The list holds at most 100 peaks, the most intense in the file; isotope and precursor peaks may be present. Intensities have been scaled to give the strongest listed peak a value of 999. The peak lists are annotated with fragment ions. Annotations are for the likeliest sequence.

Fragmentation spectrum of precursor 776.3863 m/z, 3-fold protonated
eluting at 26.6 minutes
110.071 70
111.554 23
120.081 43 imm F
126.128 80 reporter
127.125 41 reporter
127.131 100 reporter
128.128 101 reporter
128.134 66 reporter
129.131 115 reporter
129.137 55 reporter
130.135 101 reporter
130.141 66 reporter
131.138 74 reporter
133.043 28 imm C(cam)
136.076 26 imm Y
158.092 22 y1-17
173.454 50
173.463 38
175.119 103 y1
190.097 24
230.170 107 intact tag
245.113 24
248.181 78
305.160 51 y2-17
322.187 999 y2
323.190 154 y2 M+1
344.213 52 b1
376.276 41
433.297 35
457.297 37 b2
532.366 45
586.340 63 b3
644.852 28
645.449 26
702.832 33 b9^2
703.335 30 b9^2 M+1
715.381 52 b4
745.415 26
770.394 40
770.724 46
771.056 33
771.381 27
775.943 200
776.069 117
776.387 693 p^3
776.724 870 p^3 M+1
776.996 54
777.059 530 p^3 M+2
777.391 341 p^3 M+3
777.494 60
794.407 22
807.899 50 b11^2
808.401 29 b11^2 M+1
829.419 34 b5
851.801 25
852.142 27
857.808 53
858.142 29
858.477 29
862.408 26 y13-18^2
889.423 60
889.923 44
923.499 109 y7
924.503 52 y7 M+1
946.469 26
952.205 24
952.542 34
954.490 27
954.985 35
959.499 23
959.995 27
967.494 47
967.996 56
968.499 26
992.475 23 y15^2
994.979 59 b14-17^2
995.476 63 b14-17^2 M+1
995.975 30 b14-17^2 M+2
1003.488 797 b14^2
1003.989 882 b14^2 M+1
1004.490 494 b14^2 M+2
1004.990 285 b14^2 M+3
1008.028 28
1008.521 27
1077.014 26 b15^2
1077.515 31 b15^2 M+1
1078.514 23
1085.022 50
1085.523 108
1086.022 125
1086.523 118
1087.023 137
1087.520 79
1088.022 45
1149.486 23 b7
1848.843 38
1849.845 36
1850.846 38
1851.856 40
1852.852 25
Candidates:
* [TMT6plex]-NLEENC[Carbamidomethyl]C[Carbamidomethyl]VRPLYIDFR [0.99]
Modified residues: a TMT 6/10/11-plex tag on the N-terminus, carbamidomethylation on C6 and carbamidomethylation on C7
Calculated mass: 2326.1401 Da
Cleavages seen: 10 of 15
Order taken from the database: V8-R9, P10-L11, Y12-D14

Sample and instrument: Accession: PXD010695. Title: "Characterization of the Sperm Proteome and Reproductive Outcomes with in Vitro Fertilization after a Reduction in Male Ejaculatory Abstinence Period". Sample species: Homo sapiens. The sample: material: sperm from semen; clinical group: normal. Digested with trypsin. Which instrument and fragmentation? Orbitrap Fusion and HCD.